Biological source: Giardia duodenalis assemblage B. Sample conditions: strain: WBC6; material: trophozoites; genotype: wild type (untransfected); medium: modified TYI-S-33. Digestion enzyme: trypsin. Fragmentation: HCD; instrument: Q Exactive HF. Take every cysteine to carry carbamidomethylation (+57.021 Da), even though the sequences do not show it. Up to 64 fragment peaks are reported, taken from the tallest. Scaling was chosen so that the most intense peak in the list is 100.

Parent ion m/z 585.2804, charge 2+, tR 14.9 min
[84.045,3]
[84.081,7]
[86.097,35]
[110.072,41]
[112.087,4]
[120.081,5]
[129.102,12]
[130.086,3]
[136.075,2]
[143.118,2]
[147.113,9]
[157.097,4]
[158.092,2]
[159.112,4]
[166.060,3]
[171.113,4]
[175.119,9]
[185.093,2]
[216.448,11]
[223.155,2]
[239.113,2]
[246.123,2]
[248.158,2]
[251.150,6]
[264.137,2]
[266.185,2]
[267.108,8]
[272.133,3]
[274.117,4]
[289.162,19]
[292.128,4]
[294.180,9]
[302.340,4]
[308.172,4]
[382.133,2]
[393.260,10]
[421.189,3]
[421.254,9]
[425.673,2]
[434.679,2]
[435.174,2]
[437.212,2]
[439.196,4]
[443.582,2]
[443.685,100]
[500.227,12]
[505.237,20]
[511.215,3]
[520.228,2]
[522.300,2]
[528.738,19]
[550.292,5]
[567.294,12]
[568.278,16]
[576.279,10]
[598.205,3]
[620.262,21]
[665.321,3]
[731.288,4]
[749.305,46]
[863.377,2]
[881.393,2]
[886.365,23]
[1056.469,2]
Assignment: LGIHEDSENR, probability 99%
Elemental formula: C47H76N16O19; Monoisotopic mass: 1168.5473 Da; Precursor mass error: -0.9 ppm; Intensity explained: 77%; Cleavages seen: 8 of 9; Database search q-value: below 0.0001; From protein: Heat shock protein HSP 90-alpha (QR46_2446, A0A132NU17); Location: 101-110; Protein's organism: Giardia duodenalis; Order not shown by the fragments: S7-E8
Fragment annotation: 84.045 -> Imm-E-H2O, 86.097 -> Imm-L/I, 110.072 -> Imm-H, 112.087 -> Imm-R-NH3, 143.118 -> a2, 158.092 -> y1-NH3, 171.113 -> b2, 175.119 -> y1, 223.155 -> internal IH-CO, 239.113 -> internal HE-CO, 251.150 -> internal IH, 266.185 -> b3-H2O, 267.108 -> internal HE, 272.133 -> y2-NH3, 289.162 -> y2, 308.172 -> internal GIH, 382.133 -> internal HED, 393.260 -> a4, 421.254 -> b4, 434.679 -> y7-H2O^2, 435.174 -> y7-NH3^2, 437.212 -> internal GIHE, 443.685 -> y7^2, 500.227 -> y8^2, 505.237 -> y4, 520.228 -> y9-NH3^2, 522.300 -> a5, 528.738 -> y9^2, 550.292 -> b5, 576.279 -> parent-H2O^2, 620.262 -> y5, 665.321 -> b6, 731.288 -> y6-H2O, 749.305 -> y6, 881.393 -> b8, 886.365 -> y7, 1056.469 -> y9